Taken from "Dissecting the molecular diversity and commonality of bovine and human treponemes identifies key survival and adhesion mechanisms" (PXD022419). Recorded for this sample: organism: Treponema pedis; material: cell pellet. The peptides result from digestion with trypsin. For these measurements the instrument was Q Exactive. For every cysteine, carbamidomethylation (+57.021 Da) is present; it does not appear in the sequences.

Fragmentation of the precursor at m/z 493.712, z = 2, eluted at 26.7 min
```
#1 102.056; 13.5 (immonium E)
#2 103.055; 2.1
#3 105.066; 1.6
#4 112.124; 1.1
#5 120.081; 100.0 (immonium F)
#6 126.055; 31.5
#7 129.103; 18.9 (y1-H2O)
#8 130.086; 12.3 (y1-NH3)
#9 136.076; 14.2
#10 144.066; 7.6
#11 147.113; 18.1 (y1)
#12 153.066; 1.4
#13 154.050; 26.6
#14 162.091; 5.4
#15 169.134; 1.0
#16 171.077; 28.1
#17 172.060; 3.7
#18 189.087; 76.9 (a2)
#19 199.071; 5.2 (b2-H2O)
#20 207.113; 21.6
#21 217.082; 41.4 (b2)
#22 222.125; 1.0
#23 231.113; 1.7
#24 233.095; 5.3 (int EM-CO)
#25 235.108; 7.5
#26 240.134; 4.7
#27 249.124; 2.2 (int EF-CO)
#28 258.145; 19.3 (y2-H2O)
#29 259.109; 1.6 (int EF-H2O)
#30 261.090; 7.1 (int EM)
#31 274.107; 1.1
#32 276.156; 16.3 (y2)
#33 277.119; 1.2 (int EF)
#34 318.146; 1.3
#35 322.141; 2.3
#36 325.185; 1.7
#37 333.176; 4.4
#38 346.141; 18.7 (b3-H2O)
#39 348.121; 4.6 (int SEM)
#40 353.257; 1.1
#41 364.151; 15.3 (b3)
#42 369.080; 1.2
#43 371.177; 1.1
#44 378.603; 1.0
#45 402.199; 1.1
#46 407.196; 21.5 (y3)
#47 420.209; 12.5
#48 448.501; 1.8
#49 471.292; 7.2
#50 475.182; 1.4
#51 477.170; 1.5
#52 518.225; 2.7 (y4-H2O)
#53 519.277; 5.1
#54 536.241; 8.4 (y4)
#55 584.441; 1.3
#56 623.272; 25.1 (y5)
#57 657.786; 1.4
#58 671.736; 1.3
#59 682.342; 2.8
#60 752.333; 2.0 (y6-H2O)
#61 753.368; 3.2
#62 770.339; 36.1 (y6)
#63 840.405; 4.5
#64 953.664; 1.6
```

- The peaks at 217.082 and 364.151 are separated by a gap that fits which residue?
  They sit 147.069 apart, and that matches phenylalanine (F) (residue mass 147.068).

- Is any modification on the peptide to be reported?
  No, none to report.

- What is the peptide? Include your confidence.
  1) SEFSEMEK 99%
Likely co-fragmented peptide: FSAYVSGEK [z=2] - b2 235.108, y3 333.176, y4 420.209, y5 519.277, y6 682.342